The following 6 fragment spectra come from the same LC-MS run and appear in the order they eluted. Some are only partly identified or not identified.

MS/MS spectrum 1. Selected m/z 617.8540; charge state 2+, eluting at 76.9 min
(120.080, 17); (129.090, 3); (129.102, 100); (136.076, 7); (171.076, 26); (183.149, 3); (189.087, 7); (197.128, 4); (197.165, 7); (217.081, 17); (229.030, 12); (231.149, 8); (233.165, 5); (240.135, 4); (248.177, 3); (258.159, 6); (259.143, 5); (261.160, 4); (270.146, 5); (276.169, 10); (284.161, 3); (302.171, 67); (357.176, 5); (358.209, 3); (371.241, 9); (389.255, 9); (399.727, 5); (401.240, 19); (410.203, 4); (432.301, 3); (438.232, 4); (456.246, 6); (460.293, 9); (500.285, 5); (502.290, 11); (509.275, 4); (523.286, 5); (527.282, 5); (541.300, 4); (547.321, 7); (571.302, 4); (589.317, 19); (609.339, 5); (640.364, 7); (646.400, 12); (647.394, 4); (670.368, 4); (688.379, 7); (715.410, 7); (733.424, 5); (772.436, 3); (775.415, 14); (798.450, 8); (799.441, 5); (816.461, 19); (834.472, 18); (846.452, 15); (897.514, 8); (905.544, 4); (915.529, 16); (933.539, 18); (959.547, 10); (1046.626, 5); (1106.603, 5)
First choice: KFLASVSTVLT(-h2o)S
Conf.: low, 45%
Other candidates: KFLASVSTVLTS(-h2o), low, 45%
Positional isomers that this scan does not fully resolve.
Protein match: Hemoglobin subunit alpha (HBA1, P69905); Protein positions: 128-139; Organism: Homo sapiens; Measured neutral mass: 1233.693 Da
Peaks accounted for (best match):
(120.080, 17) <immonium F>; (129.090, 3) <?>; (129.102, 100) <?>; (136.076, 7) <?>; (171.076, 26) <y(2)-H2O>; (183.149, 3) <?>; (189.087, 7) <y(2)>; (197.128, 4) <int(LT(-h2o))>; (197.165, 7) <?>; (217.081, 17) <?>; (229.030, 12) <?>; (231.149, 8) <?>; (233.165, 5) <int(FL-CO)>; (240.135, 4) <?>; (248.177, 3) <a(2)>; (258.159, 6) <b(2)-H2O>; (259.143, 5) <b(2)-NH3>; (261.160, 4) <int(FL)>; (270.146, 5) <?>; (276.169, 10) <b(2)>; (284.161, 3) <y(3)-H2O>; (302.171, 67) <y(3)>; (357.176, 5) <?>; (358.209, 3) <b(7)-H2O^2>; (371.241, 9) <b(3)-H2O>; (389.255, 9) <b(3)>; (399.727, 5) <?>; (401.240, 19) <y(4)>; (410.203, 4) <?>; (432.301, 3) <?>; (438.232, 4) <?>; (456.246, 6) <?>; (460.293, 9) <b(4)>; (500.285, 5) <?>; (502.290, 11) <y(5)>; (509.275, 4) <?>; (523.286, 5) <?>; (527.282, 5) <?>; (541.300, 4) <?>; (547.321, 7) <b(5)>; (571.302, 4) <y(6)-H2O>; (589.317, 19) <y(6)>; (609.339, 5) <precursor-NH3^2>; (640.364, 7) <?>; (646.400, 12) <b(6)>; (647.394, 4) <?>; (670.368, 4) <y(7)-H2O>; (688.379, 7) <y(7)>; (715.410, 7) <b(7)-H2O>; (733.424, 5) <b(7)>; (772.436, 3) <?>; (775.415, 14) <y(8)>; (798.450, 8) <?>; (799.441, 5) <?>; (816.461, 19) <b(8)-H2O>; (834.472, 18) <b(8)>; (846.452, 15) <y(9)>; (897.514, 8) <?>; (905.544, 4) <a(9)>; (915.529, 16) <b(9)-H2O>; (933.539, 18) <b(9)>; (959.547, 10) <y(10)>; (1046.626, 5) <b(10)>; (1106.603, 5) <y(11)>

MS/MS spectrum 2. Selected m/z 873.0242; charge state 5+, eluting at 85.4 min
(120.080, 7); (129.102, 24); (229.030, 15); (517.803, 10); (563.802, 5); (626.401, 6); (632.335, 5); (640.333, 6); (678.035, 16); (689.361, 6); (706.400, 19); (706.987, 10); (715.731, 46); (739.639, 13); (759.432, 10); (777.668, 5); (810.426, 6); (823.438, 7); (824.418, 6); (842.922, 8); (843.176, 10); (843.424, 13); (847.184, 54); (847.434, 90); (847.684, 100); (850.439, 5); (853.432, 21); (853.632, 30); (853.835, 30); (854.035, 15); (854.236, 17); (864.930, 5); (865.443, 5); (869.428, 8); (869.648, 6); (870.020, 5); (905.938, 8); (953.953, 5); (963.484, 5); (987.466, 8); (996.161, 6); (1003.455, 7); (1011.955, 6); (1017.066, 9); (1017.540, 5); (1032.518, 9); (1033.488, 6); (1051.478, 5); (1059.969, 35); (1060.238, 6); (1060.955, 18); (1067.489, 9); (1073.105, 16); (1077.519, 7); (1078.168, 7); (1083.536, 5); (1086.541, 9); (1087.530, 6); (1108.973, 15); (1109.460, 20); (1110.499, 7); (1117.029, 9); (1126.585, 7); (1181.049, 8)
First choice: KRILDEIEEHNIKIYHLPDAES(ph)DEDEDFKEQTRLL
Conf.: medium, 75%
Measured neutral mass: 4360.085 Da
Peaks accounted for:
(120.080, 7) <immonium F>; (129.102, 24) <?>; (229.030, 15) <?>; (517.803, 10) <y(8)^2>; (563.802, 5) <b(9)^2>; (626.401, 6) <b(5)>; (632.335, 5) <b(10)^2>; (640.333, 6) <?>; (678.035, 16) <b(16)^3>; (689.361, 6) <b(11)^2>; (706.400, 19) <?>; (706.987, 10) <?>; (715.731, 46) <b(17)^3>; (739.639, 13) <y(18)^3>; (759.432, 10) <y(6)>; (777.668, 5) <?>; (810.426, 6) <?>; (823.438, 7) <?>; (824.418, 6) <?>; (842.922, 8) <?>; (843.176, 10) <?>; (843.424, 13) <?>; (847.184, 54) <?>; (847.434, 90) <?>; (847.684, 100) <?>; (850.439, 5) <?>; (853.432, 21) <precursor-H3PO4^5>; (853.632, 30) <precursor-H3PO4^5 iso1>; (853.835, 30) <precursor-H3PO4^5 iso2>; (854.035, 15) <precursor-H3PO4^5 iso3>; (854.236, 17) <?>; (864.930, 5) <?>; (865.443, 5) <?>; (869.428, 8) <precursor-H2O^5>; (869.648, 6) <?>; (870.020, 5) <?>; (905.938, 8) <?>; (953.953, 5) <y(16)-H3PO4^2>; (963.484, 5) <?>; (987.466, 8) <?>; (996.161, 6) <?>; (1003.455, 7) <?>; (1011.955, 6) <?>; (1017.066, 9) <?>; (1017.540, 5) <?>; (1032.518, 9) <?>; (1033.488, 6) <y(25)^3>; (1051.478, 5) <?>; (1059.969, 35) <y(18)-H3PO4^2>; (1060.238, 6) <?>; (1060.955, 18) <?>; (1067.489, 9) <?>; (1073.105, 16) <b(17)^2>; (1077.519, 7) <?>; (1078.168, 7) <?>; (1083.536, 5) <?>; (1086.541, 9) <?>; (1087.530, 6) <?>; (1108.973, 15) <y(18)^2>; (1109.460, 20) <?>; (1110.499, 7) <?>; (1117.029, 9) <?>; (1126.585, 7) <?>; (1181.049, 8) <?>

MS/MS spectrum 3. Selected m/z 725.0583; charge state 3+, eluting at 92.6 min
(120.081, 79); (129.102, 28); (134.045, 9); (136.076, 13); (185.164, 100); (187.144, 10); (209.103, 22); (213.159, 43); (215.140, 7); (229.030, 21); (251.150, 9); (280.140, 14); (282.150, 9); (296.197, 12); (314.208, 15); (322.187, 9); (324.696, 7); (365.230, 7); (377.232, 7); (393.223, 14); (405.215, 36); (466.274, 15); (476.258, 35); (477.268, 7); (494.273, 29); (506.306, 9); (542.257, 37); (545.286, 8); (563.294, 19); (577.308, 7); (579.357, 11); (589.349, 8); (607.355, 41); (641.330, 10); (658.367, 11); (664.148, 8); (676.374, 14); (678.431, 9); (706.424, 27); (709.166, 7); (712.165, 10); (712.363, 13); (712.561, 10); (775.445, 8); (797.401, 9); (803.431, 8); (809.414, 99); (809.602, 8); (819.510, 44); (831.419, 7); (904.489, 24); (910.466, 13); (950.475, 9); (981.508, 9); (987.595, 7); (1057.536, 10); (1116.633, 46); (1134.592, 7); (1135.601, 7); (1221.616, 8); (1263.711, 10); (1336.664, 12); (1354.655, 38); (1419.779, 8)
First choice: LVTLAAHLPAEFTPAVHASLD
Conf.: high, 99%
PTMs: none; Formula: C100H157N25O29; Precursor mass error: -2.2 ppm; Protein match: Hemoglobin subunit alpha (HBA1, P69905); Protein positions: 107-127; Organism: Homo sapiens; Measured neutral mass: 2172.153 Da; Order not fixed by the main ion series: L1-V2, L4-H7, P9-A10, H17-L20
Peaks accounted for:
(120.081, 79) <immonium F>; (129.102, 28) <?>; (134.045, 9) <y(1)>; (136.076, 13) <?>; (185.164, 100) <a(2)>; (187.144, 10) <int(TL-CO)>; (209.103, 22) <int(AH)>; (213.159, 43) <b(2)>; (215.140, 7) <int(TL)>; (229.030, 21) <?>; (251.150, 9) <int(HL)>; (280.140, 14) <int(AAH)>; (282.150, 9) <?>; (296.197, 12) <b(3)-H2O>; (314.208, 15) <b(3)>; (322.187, 9) <int(AHL)>; (324.696, 7) <?>; (365.230, 7) <?>; (377.232, 7) <?>; (393.223, 14) <int(LAAH)>; (405.215, 36) <y(8)^2>; (466.274, 15) <?>; (476.258, 35) <int(PAVHA)>; (477.268, 7) <?>; (494.273, 29) <?>; (506.306, 9) <?>; (542.257, 37) <y(5)>; (545.286, 8) <?>; (563.294, 19) <int(PAVHAS)>; (577.308, 7) <?>; (579.357, 11) <?>; (589.349, 8) <?>; (607.355, 41) <?>; (641.330, 10) <y(6)>; (658.367, 11) <?>; (664.148, 8) <?>; (676.374, 14) <?>; (678.431, 9) <a(7)>; (706.424, 27) <b(7)>; (709.166, 7) <?>; (712.165, 10) <?>; (712.363, 13) <y(7)>; (712.561, 10) <?>; (775.445, 8) <?>; (797.401, 9) <?>; (803.431, 8) <?>; (809.414, 99) <y(8)>; (809.602, 8) <?>; (819.510, 44) <b(8)>; (831.419, 7) <?>; (904.489, 24) <?>; (910.466, 13) <y(9)>; (950.475, 9) <?>; (981.508, 9) <?>; (987.595, 7) <b(10)>; (1057.536, 10) <y(10)>; (1116.633, 46) <b(11)>; (1134.592, 7) <?>; (1135.601, 7) <?>; (1221.616, 8) <?>; (1263.711, 10) <b(12)>; (1336.664, 12) <y(13)-H2O>; (1354.655, 38) <y(13)>; (1419.779, 8) <?>

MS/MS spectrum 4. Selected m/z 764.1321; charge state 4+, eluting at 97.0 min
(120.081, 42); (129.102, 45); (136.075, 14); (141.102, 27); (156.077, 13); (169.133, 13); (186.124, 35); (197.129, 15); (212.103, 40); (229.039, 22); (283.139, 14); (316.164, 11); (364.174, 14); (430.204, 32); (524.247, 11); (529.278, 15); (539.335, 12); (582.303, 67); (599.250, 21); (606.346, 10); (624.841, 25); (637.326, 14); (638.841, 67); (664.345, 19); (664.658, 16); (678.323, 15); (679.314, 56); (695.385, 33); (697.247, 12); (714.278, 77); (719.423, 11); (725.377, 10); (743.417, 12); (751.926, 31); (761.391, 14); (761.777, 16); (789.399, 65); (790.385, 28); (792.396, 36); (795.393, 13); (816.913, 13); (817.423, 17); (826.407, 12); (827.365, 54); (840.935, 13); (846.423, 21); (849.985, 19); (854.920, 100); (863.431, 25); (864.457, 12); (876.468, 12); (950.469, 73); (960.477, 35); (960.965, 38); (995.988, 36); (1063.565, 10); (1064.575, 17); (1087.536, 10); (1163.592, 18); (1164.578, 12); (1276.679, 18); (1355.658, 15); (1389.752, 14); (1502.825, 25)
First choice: KVADALTNAVAH(cam)VDDMPNALSALSDLHAH
Conf.: very low, 15%
Other candidates: KVAD(cam)ALTNAVAHVDDMPNALSALSDLHAH, very low, 5%; (cam)-KVADALTNAVAHVDDMPNALSALSDLHAH, very low, 5%
Positional isomers that this scan does not fully resolve.
Measured neutral mass: 3052.499 Da
Peaks accounted for (best match):
(120.081, 42) <?>; (129.102, 45) <?>; (136.075, 14) <?>; (141.102, 27) <b(3)-H2O^2>; (156.077, 13) <y(1)>; (169.133, 13) <?>; (186.124, 35) <?>; (197.129, 15) <?>; (212.103, 40) <?>; (229.039, 22) <?>; (283.139, 14) <int(PNA)>; (316.164, 11) <?>; (364.174, 14) <y(3)>; (430.204, 32) <?>; (524.247, 11) <?>; (529.278, 15) <?>; (539.335, 12) <?>; (582.303, 67) <?>; (599.250, 21) <?>; (606.346, 10) <?>; (624.841, 25) <b(12)^2>; (637.326, 14) <?>; (638.841, 67) <?>; (664.345, 19) <y(13)-H2O^2>; (664.658, 16) <?>; (678.323, 15) <?>; (679.314, 56) <y(6)>; (695.385, 33) <?>; (697.247, 12) <?>; (714.278, 77) <?>; (719.423, 11) <?>; (725.377, 10) <?>; (743.417, 12) <?>; (751.926, 31) <?>; (761.391, 14) <?>; (761.777, 16) <?>; (789.399, 65) <b(15)^2>; (790.385, 28) <?>; (792.396, 36) <y(7)>; (795.393, 13) <?>; (816.913, 13) <?>; (817.423, 17) <?>; (826.407, 12) <?>; (827.365, 54) <?>; (840.935, 13) <?>; (846.423, 21) <?>; (849.985, 19) <?>; (854.920, 100) <b(16)^2>; (863.431, 25) <y(8)>; (864.457, 12) <?>; (876.468, 12) <?>; (950.469, 73) <y(9)>; (960.477, 35) <b(18)^2>; (960.965, 38) <?>; (995.988, 36) <b(19)^2>; (1063.565, 10) <y(10)>; (1064.575, 17) <?>; (1087.536, 10) <b(21)-NH3^2>; (1163.592, 18) <?>; (1164.578, 12) <?>; (1276.679, 18) <?>; (1355.658, 15) <?>; (1389.752, 14) <?>; (1502.825, 25) <?>

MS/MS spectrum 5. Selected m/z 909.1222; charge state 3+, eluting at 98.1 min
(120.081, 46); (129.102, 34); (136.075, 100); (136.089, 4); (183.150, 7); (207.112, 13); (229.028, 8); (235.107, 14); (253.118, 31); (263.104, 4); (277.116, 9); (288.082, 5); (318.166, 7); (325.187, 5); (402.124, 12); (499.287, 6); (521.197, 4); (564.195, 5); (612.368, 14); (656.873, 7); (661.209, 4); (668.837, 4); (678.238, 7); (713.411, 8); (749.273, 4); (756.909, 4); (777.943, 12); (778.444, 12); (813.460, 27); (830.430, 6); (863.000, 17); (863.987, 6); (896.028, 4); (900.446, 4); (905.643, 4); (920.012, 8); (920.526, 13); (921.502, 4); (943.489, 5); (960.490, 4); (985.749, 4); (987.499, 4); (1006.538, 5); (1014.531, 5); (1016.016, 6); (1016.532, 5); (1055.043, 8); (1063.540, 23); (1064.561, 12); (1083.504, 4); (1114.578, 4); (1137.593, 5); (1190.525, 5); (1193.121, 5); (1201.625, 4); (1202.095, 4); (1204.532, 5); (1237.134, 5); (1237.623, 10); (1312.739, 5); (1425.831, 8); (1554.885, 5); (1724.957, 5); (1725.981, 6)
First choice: KQEIIKTTEQLIEAVNN(deam)GDFEAYA
Conf.: fairly high, 85%
PTMs: deamidation on N17; Formula: C120H189N29O43; Precursor mass error: -1.7 ppm; Protein match: Calcium/calmodulin-dependent protein kinase type II subunit beta (CAMK2B, Q13554); Protein positions: 535-558; Organism: Homo sapiens; Measured neutral mass: 2724.345 Da; Order not fixed by the main ion series: K1-I4, K6-L11, N17-D19, F20-E21, Y23-A24
Peaks accounted for:
(120.081, 46) <b(2)-H2O^2>; (129.102, 34) <?>; (136.075, 100) <immonium Y>; (136.089, 4) <?>; (183.150, 7) <?>; (207.112, 13) <?>; (229.028, 8) <?>; (235.107, 14) <y(2)-H2O>; (253.118, 31) <y(2)>; (263.104, 4) <int(DF)>; (277.116, 9) <int(FE)>; (288.082, 5) <int(N(deam)GD)>; (318.166, 7) <?>; (325.187, 5) <?>; (402.124, 12) <int(NN(deam)GD)>; (499.287, 6) <b(4)>; (521.197, 4) <?>; (564.195, 5) <?>; (612.368, 14) <b(5)>; (656.873, 7) <b(11)^2>; (661.209, 4) <?>; (668.837, 4) <?>; (678.238, 7) <?>; (713.411, 8) <b(12)^2>; (749.273, 4) <?>; (756.909, 4) <?>; (777.943, 12) <b(13)^2>; (778.444, 12) <b(13)^2 iso1>; (813.460, 27) <b(14)^2>; (830.430, 6) <?>; (863.000, 17) <b(15)^2>; (863.987, 6) <?>; (896.028, 4) <?>; (900.446, 4) <?>; (905.643, 4) <?>; (920.012, 8) <b(16)^2>; (920.526, 13) <?>; (921.502, 4) <?>; (943.489, 5) <?>; (960.490, 4) <?>; (985.749, 4) <?>; (987.499, 4) <?>; (1006.538, 5) <?>; (1014.531, 5) <?>; (1016.016, 6) <?>; (1016.532, 5) <?>; (1055.043, 8) <b(19)-NH3^2>; (1063.540, 23) <b(19)^2>; (1064.561, 12) <?>; (1083.504, 4) <?>; (1114.578, 4) <?>; (1137.593, 5) <?>; (1190.525, 5) <?>; (1193.121, 5) <?>; (1201.625, 4) <b(21)^2>; (1202.095, 4) <?>; (1204.532, 5) <?>; (1237.134, 5) <b(22)^2>; (1237.623, 10) <?>; (1312.739, 5) <b(11)>; (1425.831, 8) <b(12)>; (1554.885, 5) <b(13)>; (1724.957, 5) <b(15)>; (1725.981, 6) <?>

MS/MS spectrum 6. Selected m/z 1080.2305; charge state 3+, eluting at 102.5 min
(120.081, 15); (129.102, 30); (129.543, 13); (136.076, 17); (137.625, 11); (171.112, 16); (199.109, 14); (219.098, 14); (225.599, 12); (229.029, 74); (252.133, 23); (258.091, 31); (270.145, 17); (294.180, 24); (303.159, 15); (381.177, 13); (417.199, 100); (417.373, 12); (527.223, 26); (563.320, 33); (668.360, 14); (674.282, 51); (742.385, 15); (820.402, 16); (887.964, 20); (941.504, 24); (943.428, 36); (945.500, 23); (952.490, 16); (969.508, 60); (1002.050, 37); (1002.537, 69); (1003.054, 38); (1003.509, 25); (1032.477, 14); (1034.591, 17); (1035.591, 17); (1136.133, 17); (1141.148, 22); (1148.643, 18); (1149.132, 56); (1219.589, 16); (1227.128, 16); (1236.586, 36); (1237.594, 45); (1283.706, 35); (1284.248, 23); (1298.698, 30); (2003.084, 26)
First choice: KRLNDN(deam)GGLPPGEGLLGTVLPPVPATPC(cam)PTAE
Conf.: medium, 80%
Other candidates: KRLN(deam)DNGGLPPGEGLLGTVLPPVPATPC(cam)PTAE, very low, 10%
Positional isomers that this scan does not fully resolve.
Protein match: Neuronal-specific septin-3 (SEPTIN3, Q9UH03); Protein positions: 327-358; Organism: Homo sapiens; Measured neutral mass: 3237.670 Da
Peaks accounted for (best match):
(120.081, 15) <?>; (129.102, 30) <?>; (129.543, 13) <?>; (136.076, 17) <?>; (137.625, 11) <?>; (171.112, 16) <?>; (199.109, 14) <?>; (219.098, 14) <y(2)>; (225.599, 12) <?>; (229.029, 74) <?>; (252.133, 23) <int(PPG)>; (258.091, 31) <?>; (270.145, 17) <int(PAT)>; (294.180, 24) <int(PPV)>; (303.159, 15) <?>; (381.177, 13) <int(PPGE)>; (417.199, 100) <y(4)>; (417.373, 12) <?>; (527.223, 26) <?>; (563.320, 33) <int(PPVPAT)>; (668.360, 14) <?>; (674.282, 51) <y(6)>; (742.385, 15) <b(6)>; (820.402, 16) <?>; (887.964, 20) <?>; (941.504, 24) <?>; (943.428, 36) <y(9)>; (945.500, 23) <b(19)^2>; (952.490, 16) <b(9)-NH3>; (969.508, 60) <b(9)>; (1002.050, 37) <b(20)^2>; (1002.537, 69) <?>; (1003.054, 38) <?>; (1003.509, 25) <?>; (1032.477, 14) <?>; (1034.591, 17) <?>; (1035.591, 17) <?>; (1136.133, 17) <?>; (1141.148, 22) <?>; (1148.643, 18) <b(23)^2>; (1149.132, 56) <?>; (1219.589, 16) <?>; (1227.128, 16) <?>; (1236.586, 36) <y(12)>; (1237.594, 45) <y(12) iso1>; (1283.706, 35) <?>; (1284.248, 23) <?>; (1298.698, 30) <?>; (2003.084, 26) <b(20)>

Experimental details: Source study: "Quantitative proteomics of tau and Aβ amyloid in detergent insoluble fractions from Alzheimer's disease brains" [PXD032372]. The biological source of the sample is Homo sapiens. Sarkosyl-insoluble pellets from frontal cortex of Alzheimer's disease brains were analysed by quantitative proteomics to measure amyloid-beta and tau peptides and their modifications. All runs are from AD brains; there is no control group. Conditions of this sample: material: frontal cortex; clinical group: Alzheimer's disease. Protease: Lys-N. Recorded with HCD fragmentation (instrument: Orbitrap Eclipse).